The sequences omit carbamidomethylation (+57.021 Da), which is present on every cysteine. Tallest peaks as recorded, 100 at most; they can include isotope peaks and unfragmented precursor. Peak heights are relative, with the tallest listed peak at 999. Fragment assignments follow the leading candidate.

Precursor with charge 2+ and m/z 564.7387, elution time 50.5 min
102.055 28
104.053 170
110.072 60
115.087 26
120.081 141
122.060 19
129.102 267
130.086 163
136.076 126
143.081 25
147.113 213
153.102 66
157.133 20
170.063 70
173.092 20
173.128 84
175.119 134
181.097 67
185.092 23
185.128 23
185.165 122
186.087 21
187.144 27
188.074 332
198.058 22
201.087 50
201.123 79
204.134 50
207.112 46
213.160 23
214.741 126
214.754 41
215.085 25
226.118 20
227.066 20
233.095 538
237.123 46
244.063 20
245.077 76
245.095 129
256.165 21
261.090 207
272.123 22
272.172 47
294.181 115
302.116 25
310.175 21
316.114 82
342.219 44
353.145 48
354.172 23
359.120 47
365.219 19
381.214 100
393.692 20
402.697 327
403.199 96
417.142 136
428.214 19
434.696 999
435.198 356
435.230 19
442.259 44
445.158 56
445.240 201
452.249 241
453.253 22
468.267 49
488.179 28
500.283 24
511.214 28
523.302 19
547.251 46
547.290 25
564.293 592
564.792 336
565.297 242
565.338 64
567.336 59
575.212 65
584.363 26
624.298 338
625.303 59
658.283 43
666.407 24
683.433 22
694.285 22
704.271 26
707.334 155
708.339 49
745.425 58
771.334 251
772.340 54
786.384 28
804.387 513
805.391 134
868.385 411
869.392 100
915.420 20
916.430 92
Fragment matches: 147.11 [y1 +K] | 294.18 [y2 +F] | 381.21 [y3 +S] | 452.25 [y4 +A] | 624.30 [y6 +GD] | 771.33 [y7 +M(+15.99)] | 868.39 [y8 +P] | 434.70 [y8++] | 261.09 [b2 +ME] | 129.10 [y1-H2O] | 130.09 [y1-NH3] | 707.33 [y7-CH4SO] | 804.39 [y8-CH4SO] | 402.70 [y8-CH4SO++] | 233.10 [a2] | 245.10 [PM(+15.99) internal] | 302.12 [PM(+15.99)G internal] | 417.14 [PM(+15.99)GD internal] | 488.18 [PM(+15.99)GDA internal] | 575.21 [PM(+15.99)GDAS internal] | 102.06 [imm(E)] | 104.05 [imm(M)] | 120.08 [imm(F)] | 403.20 [y8-CH4SO++ iso1] | 435.20 [y8++ iso1] | 453.25 [y4 iso1] | 625.30 [y6 iso1] | 708.34 [y7-CH4SO iso1] | 772.34 [y7 iso1] | 805.39 [y8-CH4SO iso1] | 869.39 [y8 iso1]
Best candidate: MEPM(+15.99)GDASFK (very high)
Matched intensity: 59% | Cleavages seen: 7 of 9 | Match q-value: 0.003

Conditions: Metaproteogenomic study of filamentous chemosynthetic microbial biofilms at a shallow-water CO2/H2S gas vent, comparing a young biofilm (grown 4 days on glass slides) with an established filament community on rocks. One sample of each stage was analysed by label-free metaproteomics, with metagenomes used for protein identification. For digestion, trypsin was used.